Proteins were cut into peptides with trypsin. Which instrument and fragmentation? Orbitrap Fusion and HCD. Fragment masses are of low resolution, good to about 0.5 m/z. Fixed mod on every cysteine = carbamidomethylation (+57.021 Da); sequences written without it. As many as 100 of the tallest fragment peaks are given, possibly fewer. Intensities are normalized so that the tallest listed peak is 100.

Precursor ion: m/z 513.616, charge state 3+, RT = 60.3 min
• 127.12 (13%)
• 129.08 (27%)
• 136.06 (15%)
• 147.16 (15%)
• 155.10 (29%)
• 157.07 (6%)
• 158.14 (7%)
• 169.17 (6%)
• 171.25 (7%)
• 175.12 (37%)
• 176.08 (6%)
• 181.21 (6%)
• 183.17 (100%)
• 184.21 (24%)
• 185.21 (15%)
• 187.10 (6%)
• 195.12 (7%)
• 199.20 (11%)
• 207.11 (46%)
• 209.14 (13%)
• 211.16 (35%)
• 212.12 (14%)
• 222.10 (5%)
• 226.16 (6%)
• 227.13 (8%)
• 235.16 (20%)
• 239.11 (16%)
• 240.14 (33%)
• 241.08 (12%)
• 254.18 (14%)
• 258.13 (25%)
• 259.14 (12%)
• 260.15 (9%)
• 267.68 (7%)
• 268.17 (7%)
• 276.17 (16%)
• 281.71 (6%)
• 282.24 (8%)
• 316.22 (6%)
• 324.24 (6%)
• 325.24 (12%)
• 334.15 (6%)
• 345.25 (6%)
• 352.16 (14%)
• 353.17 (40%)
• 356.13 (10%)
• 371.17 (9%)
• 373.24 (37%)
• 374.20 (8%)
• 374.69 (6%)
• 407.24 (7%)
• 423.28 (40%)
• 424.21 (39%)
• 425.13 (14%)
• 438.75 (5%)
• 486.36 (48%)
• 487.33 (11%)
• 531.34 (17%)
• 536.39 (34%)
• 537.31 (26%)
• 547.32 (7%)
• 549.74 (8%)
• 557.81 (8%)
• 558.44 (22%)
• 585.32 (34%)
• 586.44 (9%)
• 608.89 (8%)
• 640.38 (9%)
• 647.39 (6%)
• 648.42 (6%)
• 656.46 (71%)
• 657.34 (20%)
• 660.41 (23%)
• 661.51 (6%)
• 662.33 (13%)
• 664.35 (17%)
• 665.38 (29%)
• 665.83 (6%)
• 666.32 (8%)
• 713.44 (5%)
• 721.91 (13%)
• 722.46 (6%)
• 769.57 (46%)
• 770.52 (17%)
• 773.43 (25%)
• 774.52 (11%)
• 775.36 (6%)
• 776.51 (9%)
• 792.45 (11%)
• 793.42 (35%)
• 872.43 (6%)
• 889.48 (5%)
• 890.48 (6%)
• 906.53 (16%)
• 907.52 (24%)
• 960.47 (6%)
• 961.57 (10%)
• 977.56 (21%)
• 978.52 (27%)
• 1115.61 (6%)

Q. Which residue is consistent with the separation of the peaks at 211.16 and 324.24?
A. The interval measures 113.08 and matches leucine or isoleucine (L/I), residue mass 113.08.

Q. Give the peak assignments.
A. 175.12 y1 +R, 276.17 y2 +T, 423.28 y3 +F, 536.39 y4 +I, 664.35 y5 +Q, 792.45 y6 +Q, 906.53 y7 +N, 977.56 y8 +A, 557.81 y9++ +H, 211.16 b2 +PI, 324.24 b3 +L, 281.71 b5++ +TH, 157.07 y1-H2O, 158.14 y1-NH3, 258.13 y2-H2O, 647.39 y5-NH3, 889.48 y7-NH3, 407.24 b4-H2O, 183.17 a2

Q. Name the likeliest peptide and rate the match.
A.
1. PILTHANQQIFTR (prob. 0.99)